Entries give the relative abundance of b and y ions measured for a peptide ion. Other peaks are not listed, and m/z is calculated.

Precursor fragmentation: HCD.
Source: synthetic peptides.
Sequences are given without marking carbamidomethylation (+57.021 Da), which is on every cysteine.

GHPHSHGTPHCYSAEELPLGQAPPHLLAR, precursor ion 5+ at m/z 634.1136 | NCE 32
175.119|15 [y1] 195.088|38 [b2]
246.156|4 [y2] 305.195|6 [y5++]
353.722|7 [y6++] 359.240|8 [y3]
402.248|61 [y7++] 402.505|2 [b11+++]
423.919|52 [y12+++] 429.199|2 [b4]
437.767|11 [y8++] 461.614|3 [y13+++]
472.324|11 [y4] 485.871|3 [b13+++]
501.796|2 [y9++] 509.550|3 [b14+++]
516.231|3 [b5] 523.239|4 [b10++]
530.307|35 [y10++] 552.564|10 [b15+++]
586.849|18 [y11++] 595.578|9 [b16+++]
603.255|8 [b11++] 609.383|7 [y5]
635.375|57 [y12++] 653.290|4 [b6]
684.786|10 [b12++] 691.917|3 [y13++]
706.436|23 [y6] 710.312|2 [b7]
728.302|7 [b13++] 763.821|12 [b14++]
803.489|100 [y7] 811.359|8 [b8]
828.342|44 [b15++] 856.478|1 [y16++]
874.526|25 [y8] 892.863|72 [b16++]
949.405|15 [b17++] 1002.584|4 [y9]
1045.471|3 [b10] 1059.606|23 [y10]
1172.690|3 [y11] 1205.502|1 [b11]
1269.743|2 [y12]

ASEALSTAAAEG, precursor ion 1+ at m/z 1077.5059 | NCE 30
159.076|13 [b2] 205.082|7 [y2]
288.119|70 [b3] 347.156|10 [y4]
359.156|100 [b4] 472.240|73 [b5]
559.272|19 [b6] 606.273|10 [y7]
660.320|14 [b7] 731.357|25 [b8]
802.394|22 [b9] 873.431|11 [b10]

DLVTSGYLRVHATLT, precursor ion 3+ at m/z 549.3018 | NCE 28
120.066|11 [y1] 229.118|73 [b2]
233.150|5 [y2] 328.187|11 [b3]
334.197|2 [y3] 405.234|3 [y4]
429.234|3 [b4] 542.293|3 [y5]
565.819|7 [y10++] 609.336|24 [y11++]
641.362|11 [y6] 656.854|2 [b12++]
659.859|100 [y12++] 707.378|4 [b13++]
709.394|98 [y13++] 763.920|1 [b14++]
797.463|3 [y7] 910.547|3 [y8]
1130.632|2 [y10] 1217.664|4 [y11]

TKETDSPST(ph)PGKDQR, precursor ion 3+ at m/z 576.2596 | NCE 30
175.119|5 [y1] 230.150|45 [b2]
273.653|2 [y4++] 303.178|100 [y2]
350.690|62 [y6++] 359.193|27 [b3]
380.180|4 [b7++] 418.204|42 [y3]
460.240|3 [b4] 533.240|34 [y9++]
546.299|5 [y4] 575.267|11 [b5]
576.756|33 [y10++] 603.321|9 [y5]
634.269|11 [y11++] 662.299|13 [b6]
684.793|34 [y12++] 700.374|44 [y6]
712.801|17 [b13++] 749.315|40 [y13++]
846.384|3 [b8] 968.420|2 [y8]
1065.472|6 [y9]

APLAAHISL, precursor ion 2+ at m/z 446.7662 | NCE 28
110.071|2 [Imm-H] 132.102|6 [y1]
169.097|32 [b2] 219.134|23 [y2]
281.161|5 [b6++] 282.181|10 [b3]
332.218|3 [y3] 337.703|3 [b7++]
353.218|4 [b4] 362.721|2 [y7++]
381.219|6 [b8++] 411.248|100 [y8++]
424.255|2 [b5] 469.277|9 [y4]
540.314|10 [y5] 561.314|17 [b6]
611.351|35 [y6] 674.398|6 [b7]
724.435|43 [y7] 761.430|3 [b8]
821.488|10 [y8]

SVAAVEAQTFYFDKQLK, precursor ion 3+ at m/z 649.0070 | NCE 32
147.113|13 [y1] 187.108|100 [b2]
258.145|50 [b3] 260.197|11 [y2]
329.182|18 [b4] 388.255|11 [y3]
516.350|24 [y4] 595.316|5 [y9++]
631.377|11 [y5] 659.346|11 [y10++]
694.864|32 [y11++] 759.385|37 [y12++]
778.446|21 [y6] 808.920|34 [y13++]
844.438|26 [y14++] 879.957|68 [y15++]
941.509|32 [y7] 1088.578|26 [y8]
1189.625|32 [y9] 1317.684|11 [y10]
1388.721|11 [y11] 1517.763|5 [y12]

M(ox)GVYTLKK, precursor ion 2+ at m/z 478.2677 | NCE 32
147.113|42 [y1] 205.064|43 [b2]
275.208|33 [y2] 304.133|59 [b3]
326.705|3 [y5++] 376.239|4 [y6++]
388.292|14 [y3] 404.750|4 [y7++]
467.196|3 [b4] 489.340|29 [y4]
568.244|2 [b5] 652.403|100 [y5]
751.471|21 [y6] 808.493|41 [y7]

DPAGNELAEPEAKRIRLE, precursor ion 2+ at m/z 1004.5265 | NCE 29
556.333|2 [y9++] 712.915|2 [y12++]
862.968|1 [y15++] 885.563|1 [y7]
897.395|1 [b9] 898.487|3 [y16++]
947.013|100 [y17++] 1111.658|3 [y9]